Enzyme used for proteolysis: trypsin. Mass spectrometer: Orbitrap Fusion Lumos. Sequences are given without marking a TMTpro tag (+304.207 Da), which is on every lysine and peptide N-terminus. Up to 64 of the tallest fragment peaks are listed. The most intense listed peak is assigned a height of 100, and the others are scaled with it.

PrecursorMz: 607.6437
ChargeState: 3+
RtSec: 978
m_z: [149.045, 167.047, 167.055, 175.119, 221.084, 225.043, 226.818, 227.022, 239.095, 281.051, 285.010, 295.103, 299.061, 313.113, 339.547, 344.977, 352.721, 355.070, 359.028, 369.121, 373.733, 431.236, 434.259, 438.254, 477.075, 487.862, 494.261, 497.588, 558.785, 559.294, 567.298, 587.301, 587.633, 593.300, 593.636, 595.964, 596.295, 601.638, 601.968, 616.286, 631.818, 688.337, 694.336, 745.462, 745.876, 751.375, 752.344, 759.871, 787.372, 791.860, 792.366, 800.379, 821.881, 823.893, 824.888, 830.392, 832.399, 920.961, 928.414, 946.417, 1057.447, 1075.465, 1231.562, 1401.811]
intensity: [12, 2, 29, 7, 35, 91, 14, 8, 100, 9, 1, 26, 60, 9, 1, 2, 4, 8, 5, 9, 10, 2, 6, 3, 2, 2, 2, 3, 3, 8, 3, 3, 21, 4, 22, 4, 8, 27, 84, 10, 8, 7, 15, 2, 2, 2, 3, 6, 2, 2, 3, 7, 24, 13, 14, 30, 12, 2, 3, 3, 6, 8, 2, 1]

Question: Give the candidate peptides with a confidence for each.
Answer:
- ERREEEEQQQR: secure

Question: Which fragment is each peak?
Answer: [(175.119, "y1"), (373.733, "b3^2"), (431.236, "y3"), (434.259, "b1"), (438.254, "b4^2"), (494.261, "b5-NH3^2"), (558.785, "b6-NH3^2"), (559.294, "y4"), (567.298, "b6^2"), (601.638, "parent-H2O^3"), (601.968, "parent-NH3^3"), (616.286, "y9^2"), (631.818, "b7^2"), (688.337, "y5"), (694.336, "y10^2"), (759.871, "b9^2"), (928.414, "y7-H2O"), (946.417, "y7"), (1057.447, "y8-H2O"), (1075.465, "y8"), (1231.562, "y9")]

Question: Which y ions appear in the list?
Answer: y1, y3, y4, y5, y7, y8, y9 and y10.